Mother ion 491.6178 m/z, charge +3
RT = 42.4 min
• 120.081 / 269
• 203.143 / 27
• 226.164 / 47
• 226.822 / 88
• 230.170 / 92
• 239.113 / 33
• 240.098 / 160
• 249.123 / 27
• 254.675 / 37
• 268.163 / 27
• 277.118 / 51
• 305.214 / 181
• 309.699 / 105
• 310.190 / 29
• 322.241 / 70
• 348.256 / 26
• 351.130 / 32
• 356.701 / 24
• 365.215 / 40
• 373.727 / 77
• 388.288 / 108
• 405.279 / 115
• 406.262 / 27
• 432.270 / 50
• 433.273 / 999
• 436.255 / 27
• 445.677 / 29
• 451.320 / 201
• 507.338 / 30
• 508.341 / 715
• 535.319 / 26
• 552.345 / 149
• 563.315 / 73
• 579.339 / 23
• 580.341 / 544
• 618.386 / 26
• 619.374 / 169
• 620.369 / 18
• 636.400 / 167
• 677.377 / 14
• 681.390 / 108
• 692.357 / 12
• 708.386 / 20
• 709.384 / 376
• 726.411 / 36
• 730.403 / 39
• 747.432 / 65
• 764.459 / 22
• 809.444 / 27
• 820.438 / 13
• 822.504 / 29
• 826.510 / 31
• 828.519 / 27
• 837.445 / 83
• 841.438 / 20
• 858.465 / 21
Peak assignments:
- b1, 433.273
- y2, 508.341
- b2, 580.341
- b3, 709.384
- immonium F, 120.081
- y1, 451.320
- whole tag, 305.214
- y3-NH3, 619.374
- y3, 636.400
- a2, 552.345
- a1, 405.279
- a3, 681.390
- b4, 837.445
- b2-NH3, 563.315
- y4-NH3, 747.432
- internal-FE, 277.118
- y1^2, 226.164
- y2^2, 254.675
- y3-NH3^2, 310.190
- a4, 809.444
- internal-FE-CO, 249.123
- y3-H2O, 618.386
- y4, 764.459
- b3-NH3, 692.357
Best hit: [TMTpro]-QFEQQGK[TMTpro] (prob. 98%)
Chemical formula: C53[13C]14H107N13[15N]4O19
Theoretical neutral mass: 1471.8280 Da
Error: +2.4 ppm
Matched intensity: 76%
Precursor neutral mass: 1471.832 Da
Stretches of unproven order: none

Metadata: Proteolysis was carried out with trypsin. Analysis was carried out on Orbitrap Fusion Lumos.